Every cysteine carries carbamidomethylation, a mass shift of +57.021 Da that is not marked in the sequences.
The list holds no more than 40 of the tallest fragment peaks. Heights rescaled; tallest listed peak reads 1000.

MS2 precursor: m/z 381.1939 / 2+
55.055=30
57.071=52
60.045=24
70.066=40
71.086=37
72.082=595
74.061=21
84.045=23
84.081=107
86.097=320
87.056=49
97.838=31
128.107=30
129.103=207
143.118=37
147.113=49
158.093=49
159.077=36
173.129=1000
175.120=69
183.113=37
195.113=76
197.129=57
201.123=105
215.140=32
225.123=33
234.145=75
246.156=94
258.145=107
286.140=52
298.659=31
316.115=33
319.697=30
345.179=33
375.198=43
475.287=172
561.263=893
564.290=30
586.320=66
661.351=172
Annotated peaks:
175.120 → y1 +R
246.156 → y2 +A
375.198 → y3 +E
561.263 → y5 +GE
201.123 → b2 +SI
258.145 → b3 +G
158.093 → y1-NH3
183.113 → b2-H2O
60.045 → a1
173.129 → a2
316.115 → int(GEE)
84.045 → imm E-H2O
86.097 → imm L/I
Peptide candidates:
- SIGEEAR (fairly high, 95%)
Theoretical neutral mass: 760.3715 Da
Matched intensity: 56%
Observed mass: 760.373 Da

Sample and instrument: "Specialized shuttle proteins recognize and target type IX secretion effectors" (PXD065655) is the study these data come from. Species of origin: Flavobacterium johnsoniae. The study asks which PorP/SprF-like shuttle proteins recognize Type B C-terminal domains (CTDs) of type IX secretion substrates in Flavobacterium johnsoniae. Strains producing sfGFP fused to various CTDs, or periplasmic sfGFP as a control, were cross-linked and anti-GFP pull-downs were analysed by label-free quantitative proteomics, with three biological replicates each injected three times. Sample conditions: strain: CJ1827 (streptomycin-resistant derivative of ATCC 17061); material: cell lysate; medium: Casitone Yeast Extract (CYE); extract: anti-GFP co-immunoprecipitation after DSSO cross-linking. For digestion, trypsin was used. The instrument used was Q Exactive Plus. Peaks come from MaxQuant's processed lists, in which most multiply charged fragments are given as 1+.